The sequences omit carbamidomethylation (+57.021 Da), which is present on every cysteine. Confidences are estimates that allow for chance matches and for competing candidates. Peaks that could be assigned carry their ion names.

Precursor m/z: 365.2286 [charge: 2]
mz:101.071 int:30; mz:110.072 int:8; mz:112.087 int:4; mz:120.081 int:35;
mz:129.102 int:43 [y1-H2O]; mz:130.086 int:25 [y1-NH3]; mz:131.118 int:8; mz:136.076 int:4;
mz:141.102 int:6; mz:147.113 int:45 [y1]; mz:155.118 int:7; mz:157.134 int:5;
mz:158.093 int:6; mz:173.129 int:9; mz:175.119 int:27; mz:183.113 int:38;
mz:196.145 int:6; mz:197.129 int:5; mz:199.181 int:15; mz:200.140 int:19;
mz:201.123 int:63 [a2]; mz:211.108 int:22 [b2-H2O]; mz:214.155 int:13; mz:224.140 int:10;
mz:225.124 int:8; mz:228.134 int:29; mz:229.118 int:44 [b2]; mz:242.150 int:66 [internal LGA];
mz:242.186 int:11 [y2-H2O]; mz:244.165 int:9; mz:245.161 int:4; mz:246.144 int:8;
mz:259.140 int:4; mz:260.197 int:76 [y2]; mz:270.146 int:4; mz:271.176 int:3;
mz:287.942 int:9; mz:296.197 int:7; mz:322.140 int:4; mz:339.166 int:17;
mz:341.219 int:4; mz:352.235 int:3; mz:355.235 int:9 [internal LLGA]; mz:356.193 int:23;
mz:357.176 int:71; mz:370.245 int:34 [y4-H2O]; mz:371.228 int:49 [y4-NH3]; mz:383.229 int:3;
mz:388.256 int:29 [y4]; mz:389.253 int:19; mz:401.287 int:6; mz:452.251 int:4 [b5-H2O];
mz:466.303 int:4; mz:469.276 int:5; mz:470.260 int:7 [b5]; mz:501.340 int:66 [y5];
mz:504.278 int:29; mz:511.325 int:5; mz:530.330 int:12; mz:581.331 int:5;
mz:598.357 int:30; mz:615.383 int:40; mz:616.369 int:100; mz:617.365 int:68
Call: DLLGALK - 65%; alternatively DILGALK - 30%
Neutral mass: 728.443 Da

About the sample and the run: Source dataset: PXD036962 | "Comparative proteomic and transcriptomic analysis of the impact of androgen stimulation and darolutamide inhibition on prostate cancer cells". Source organism: Homo sapiens. Experimental condition: strain: VCaP; material: prostate cancer cell line. Enzyme: trypsin. Peptides were fragmented with HCD and the spectra were recorded on Q Exactive Plus.